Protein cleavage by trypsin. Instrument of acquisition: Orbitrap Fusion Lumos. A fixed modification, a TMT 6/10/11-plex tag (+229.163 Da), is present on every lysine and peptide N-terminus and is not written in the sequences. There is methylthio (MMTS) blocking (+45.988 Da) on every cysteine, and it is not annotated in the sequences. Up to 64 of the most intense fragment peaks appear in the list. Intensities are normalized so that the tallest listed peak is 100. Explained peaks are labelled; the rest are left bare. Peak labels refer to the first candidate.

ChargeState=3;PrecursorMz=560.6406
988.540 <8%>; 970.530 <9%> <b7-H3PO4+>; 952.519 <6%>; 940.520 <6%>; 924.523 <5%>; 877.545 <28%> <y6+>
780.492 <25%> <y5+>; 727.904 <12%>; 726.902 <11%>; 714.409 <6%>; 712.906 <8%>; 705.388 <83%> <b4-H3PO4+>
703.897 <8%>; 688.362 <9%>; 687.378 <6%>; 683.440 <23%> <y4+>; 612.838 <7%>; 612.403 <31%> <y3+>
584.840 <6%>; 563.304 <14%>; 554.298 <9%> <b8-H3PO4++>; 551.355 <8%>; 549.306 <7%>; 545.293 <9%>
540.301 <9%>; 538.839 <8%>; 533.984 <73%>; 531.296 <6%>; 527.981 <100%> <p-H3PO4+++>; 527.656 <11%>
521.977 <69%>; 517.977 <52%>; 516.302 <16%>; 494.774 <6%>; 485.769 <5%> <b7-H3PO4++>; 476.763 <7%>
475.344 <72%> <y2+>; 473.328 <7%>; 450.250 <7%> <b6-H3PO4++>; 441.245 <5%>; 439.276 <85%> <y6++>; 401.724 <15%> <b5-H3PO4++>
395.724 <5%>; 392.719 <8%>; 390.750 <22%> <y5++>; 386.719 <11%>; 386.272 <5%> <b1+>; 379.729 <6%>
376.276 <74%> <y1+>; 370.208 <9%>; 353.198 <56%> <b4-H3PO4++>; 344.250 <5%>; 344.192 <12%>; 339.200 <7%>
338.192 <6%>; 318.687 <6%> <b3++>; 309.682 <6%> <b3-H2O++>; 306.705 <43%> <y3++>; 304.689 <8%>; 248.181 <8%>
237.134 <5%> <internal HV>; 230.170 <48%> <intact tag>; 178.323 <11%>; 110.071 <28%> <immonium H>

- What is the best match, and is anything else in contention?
  RYSS[Phospho]PPAHVK (fairly confident, 95%)

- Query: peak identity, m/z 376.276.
  It is y1+ at m/z 376.276: the last residue (K), charge 1+.

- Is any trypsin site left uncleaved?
  1, C-terminal to R1.